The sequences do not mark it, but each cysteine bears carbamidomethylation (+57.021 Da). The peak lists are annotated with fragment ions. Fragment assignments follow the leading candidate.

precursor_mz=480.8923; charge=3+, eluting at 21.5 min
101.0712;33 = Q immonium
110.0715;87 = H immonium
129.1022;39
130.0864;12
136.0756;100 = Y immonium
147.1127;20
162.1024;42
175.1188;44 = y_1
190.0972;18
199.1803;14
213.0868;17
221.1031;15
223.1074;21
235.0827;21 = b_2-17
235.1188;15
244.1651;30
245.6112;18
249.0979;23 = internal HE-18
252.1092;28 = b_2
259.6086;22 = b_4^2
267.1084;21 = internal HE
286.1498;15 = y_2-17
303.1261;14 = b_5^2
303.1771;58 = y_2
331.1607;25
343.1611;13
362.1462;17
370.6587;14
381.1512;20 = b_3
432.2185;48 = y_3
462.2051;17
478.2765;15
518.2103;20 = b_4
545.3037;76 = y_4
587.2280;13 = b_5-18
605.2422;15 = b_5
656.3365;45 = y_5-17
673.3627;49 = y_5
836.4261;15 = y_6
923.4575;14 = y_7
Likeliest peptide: NHEHSYQLEQR
Confidence: 99%
PTMs: none
Molecular formula: C60H89N21O21
Explained intensity: 68%
Bond coverage: 9 of 10
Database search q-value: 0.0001
From protein: Ankyrin repeat and IBR domain-containing protein 1 (ANKIB1, Q9P2G1)
Position in protein: 607-617
Precursor neutral mass: 1439.655 Da
Order not fixed by the main ion series: N1-H2

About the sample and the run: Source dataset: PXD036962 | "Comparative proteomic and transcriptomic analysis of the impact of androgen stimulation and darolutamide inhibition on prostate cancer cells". Derived from Homo sapiens. Peptides were produced with trypsin as the protease. Acquisition details: instrument Q Exactive Plus, fragmentation HCD.